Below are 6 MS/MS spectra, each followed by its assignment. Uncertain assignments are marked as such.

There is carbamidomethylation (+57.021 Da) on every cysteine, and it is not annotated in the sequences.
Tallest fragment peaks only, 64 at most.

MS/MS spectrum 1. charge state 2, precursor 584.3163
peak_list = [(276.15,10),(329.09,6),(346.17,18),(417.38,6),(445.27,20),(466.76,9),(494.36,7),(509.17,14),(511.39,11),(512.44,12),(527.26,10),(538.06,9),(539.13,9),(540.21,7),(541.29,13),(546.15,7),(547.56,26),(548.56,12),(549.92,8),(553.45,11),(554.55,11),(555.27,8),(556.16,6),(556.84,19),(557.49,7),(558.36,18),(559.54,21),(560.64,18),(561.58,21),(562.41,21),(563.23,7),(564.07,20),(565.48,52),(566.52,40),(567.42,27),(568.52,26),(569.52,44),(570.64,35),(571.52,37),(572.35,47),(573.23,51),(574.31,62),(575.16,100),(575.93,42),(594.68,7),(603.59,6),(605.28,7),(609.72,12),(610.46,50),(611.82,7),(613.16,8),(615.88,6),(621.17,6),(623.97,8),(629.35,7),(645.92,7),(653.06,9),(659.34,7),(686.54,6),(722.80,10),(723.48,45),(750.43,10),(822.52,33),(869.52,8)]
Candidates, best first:
- CGQVITNLTR[Label:13C(6)]: medium
Annotation: 329.09: b3-NH3, 346.17: b3, 417.38: a4, 445.27: b4, 541.29: b5-NH3, 558.36: b5, 575.16: p-H2O++, 610.46: y5, 659.34: b6, 723.48: y6, 822.52: y7, 869.52: b8-NH3

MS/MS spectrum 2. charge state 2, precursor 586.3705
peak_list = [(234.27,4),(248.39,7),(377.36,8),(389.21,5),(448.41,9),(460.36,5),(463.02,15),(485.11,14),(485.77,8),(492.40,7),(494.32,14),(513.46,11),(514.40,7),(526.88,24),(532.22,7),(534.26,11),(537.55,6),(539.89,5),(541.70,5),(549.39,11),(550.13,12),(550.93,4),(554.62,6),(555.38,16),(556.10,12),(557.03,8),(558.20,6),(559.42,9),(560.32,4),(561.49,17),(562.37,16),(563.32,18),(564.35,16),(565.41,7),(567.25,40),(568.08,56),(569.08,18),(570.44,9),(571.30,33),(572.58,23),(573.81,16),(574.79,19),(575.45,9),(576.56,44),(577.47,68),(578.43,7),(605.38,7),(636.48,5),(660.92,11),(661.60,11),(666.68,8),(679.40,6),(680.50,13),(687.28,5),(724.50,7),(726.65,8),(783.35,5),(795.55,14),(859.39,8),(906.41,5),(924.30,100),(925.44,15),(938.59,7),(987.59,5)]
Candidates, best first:
- LK[Label:13C(6)]EDILTISK[Label:13C(6)]: very low
Annotation: 377.36: b3, 463.02: y8++, 492.40: b4, 549.39: y5-H2O, 567.25: y5, 577.47: p-H2O++, 605.38: b5, 680.50: y6, 795.55: y7, 906.41: y8-H2O, 924.30: y8, 925.44: y8 13C

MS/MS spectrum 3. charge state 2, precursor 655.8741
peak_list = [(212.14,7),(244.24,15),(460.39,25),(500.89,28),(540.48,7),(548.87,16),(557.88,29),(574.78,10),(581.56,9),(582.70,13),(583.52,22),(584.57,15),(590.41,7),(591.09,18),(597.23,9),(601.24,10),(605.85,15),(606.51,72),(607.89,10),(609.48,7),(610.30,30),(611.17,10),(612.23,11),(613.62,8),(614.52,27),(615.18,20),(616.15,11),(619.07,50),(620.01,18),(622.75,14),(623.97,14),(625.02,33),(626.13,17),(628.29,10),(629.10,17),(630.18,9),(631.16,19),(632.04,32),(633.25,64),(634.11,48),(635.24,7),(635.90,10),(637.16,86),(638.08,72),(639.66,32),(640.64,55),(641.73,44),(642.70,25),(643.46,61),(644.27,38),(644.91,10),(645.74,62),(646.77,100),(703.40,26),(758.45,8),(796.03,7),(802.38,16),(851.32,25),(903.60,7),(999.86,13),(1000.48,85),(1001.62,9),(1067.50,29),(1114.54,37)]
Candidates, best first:
- VPNPTVNEPLPK[Label:13C(6)]: high
Mass error: -0.1 ppm
Protein: UBX domain-containing protein 5 (UBX5, Q06682)
Annotation: 460.39: y4, 500.89: y9++, 557.88: y10++, 590.41: b6-H2O, 606.51: y11++, 646.77: p-H2O++, 703.40: y6, 802.38: y7, 851.32: b8, 903.60: y8, 1000.48: y9, 1001.62: y9 13C, 1114.54: y10

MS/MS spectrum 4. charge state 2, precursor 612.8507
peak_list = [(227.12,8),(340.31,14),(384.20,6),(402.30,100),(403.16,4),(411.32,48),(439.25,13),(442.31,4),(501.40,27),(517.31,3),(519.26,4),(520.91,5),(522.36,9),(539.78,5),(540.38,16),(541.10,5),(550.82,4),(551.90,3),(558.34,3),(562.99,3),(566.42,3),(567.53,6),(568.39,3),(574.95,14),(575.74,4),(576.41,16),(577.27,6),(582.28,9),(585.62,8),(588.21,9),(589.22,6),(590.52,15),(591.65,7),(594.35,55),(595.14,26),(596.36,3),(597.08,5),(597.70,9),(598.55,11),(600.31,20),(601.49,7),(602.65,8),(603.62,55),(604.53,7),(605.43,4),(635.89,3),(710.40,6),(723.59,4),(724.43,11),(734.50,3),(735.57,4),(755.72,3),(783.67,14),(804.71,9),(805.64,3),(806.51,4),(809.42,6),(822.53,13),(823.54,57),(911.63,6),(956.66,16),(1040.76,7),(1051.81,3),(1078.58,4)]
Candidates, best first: no confident match

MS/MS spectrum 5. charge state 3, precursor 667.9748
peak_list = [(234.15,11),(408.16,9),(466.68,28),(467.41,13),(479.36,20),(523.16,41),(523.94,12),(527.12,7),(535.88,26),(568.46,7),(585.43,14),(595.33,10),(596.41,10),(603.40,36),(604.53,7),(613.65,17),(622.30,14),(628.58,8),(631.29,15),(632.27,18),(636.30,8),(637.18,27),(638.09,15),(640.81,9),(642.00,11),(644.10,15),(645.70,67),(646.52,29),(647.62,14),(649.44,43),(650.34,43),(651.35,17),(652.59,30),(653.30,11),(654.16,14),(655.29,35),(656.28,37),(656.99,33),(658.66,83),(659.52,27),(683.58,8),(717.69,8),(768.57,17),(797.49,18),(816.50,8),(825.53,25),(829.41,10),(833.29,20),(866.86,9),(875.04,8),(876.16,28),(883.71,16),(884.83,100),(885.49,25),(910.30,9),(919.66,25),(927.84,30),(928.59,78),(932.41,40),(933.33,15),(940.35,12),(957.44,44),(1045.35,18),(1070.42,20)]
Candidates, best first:
- HCPSSTYVICNDTNLSK[Label:13C(6)]: high
Mass error: -0.1 ppm
Protein: Pentafunctional AROM polypeptide (ARO1, P08566)
Annotation: 234.15: y4++, 466.68: b8++, 467.41: y4, 479.36: y8++, 523.16: b9++, 535.88: y9++, 568.46: y5, 585.43: y10++, 603.40: b10++, 717.69: y12++ or b12++, 768.57: b13++, 797.49: y7, 816.50: b14-H2O++, 825.53: b14++, 833.29: b7, 932.41: b8, 933.33: b8 13C, 957.44: y8, 1045.35: b9, 1070.42: y9

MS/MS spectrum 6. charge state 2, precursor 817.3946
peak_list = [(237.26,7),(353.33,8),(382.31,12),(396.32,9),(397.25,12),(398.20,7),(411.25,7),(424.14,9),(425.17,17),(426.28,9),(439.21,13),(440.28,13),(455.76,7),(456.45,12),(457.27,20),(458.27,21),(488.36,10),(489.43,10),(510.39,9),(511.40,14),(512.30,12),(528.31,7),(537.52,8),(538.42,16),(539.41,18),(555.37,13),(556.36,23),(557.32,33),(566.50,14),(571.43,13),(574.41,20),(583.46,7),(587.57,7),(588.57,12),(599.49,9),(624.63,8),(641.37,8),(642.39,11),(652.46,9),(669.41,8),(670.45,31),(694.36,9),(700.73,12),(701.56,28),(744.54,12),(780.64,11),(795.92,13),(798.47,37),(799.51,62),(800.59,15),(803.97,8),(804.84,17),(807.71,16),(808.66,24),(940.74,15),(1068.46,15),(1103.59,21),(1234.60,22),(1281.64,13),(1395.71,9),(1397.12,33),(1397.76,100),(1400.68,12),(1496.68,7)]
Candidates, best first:
- HVYMYCVDNVLSK[Label:13C(6)]: high
Mass error: +0.7 ppm
Protein: UDP-N-acetylglucosamine pyrophosphorylase (QRI1, P43123)
Annotation: 237.26: b2, 353.33: y3, 382.31: b3-H2O, 566.50: y5, 641.37: b10++, 694.36: b5, 780.64: y7, 808.66: p-H2O++, 1068.46: b8, 1103.59: y9, 1234.60: y10, 1281.64: b10, 1397.76: y11, 1496.68: y12

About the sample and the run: In terms of species, the sample is from Saccharomyces cerevisiae. Digestion: trypsin. The peptides were measured on LTQ Orbitrap. Fragment m/z values are accurate only to about 0.5.